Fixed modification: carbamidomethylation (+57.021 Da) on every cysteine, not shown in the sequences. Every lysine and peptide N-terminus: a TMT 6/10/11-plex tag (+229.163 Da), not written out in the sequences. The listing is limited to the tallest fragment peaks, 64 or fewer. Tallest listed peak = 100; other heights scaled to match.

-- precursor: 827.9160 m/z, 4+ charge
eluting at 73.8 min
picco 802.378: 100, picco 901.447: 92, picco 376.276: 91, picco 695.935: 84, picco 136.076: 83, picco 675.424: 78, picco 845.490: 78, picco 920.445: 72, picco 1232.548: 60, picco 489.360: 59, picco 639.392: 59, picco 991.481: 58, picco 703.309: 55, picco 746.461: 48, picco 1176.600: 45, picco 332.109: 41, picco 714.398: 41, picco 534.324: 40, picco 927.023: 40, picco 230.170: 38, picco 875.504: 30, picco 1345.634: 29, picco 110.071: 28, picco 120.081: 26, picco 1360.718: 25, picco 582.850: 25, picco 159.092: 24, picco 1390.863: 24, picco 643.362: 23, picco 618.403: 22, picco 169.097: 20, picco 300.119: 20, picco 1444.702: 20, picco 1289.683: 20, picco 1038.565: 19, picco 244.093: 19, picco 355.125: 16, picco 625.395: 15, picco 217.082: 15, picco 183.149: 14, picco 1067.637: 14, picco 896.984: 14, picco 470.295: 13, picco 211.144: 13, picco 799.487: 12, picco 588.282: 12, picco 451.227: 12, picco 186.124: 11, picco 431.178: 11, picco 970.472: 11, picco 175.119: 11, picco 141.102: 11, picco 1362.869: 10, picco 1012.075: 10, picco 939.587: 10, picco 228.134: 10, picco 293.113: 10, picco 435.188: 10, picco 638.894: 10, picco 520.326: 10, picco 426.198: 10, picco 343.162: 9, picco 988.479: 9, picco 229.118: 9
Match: ENDDVVSEDLVQQDVQDLYEAGELK
Certainty: 0.99
PTMs: only the fixed ones | Calculated mass: 3307.6349 Da | Error: -0.0 ppm | Bond coverage: 15 of 24 | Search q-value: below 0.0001 | Neutral mass: 3307.635 Da | Stretches of unproven order: E1-D3, E8-D9, Q12-L18
Peak assignments:
- 136.076: imm Y
- 217.082: internal-SE
- 228.134: internal-VQ
- 229.118: internal-DL
- 230.170: whole tag
- 244.093: internal-QD
- 293.113: internal-YE
- 332.109: internal-SED
- 343.162: internal-QDV
- 376.276: y1
- 431.178: internal-VSED
- 489.360: y2
- 588.282: b3
- 618.403: y3
- 675.424: y4
- 703.309: b4
- 746.461: y5
- 802.378: b5
- 875.504: y6
- 901.447: b6
- 970.472: b7-H2O
- 988.479: b7
- 1038.565: y7
- 1232.548: b9
- 1345.634: b10
- 1444.702: b11

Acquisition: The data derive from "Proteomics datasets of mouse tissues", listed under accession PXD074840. The sample material stems from Mus musculus. Tissue-resolved proteome and N-glycoproteome atlas of adult male and female C57BL/6N mice across many tissues. Each tissue was analysed as a TMT 11-plex set of five males and five females plus a pooled reference. Recorded for this sample: strain: C57BL/6N; sex: male and female mixed in TMT set. The sample was digested using trypsin. Acquired on Orbitrap Exploris 240 with HCD.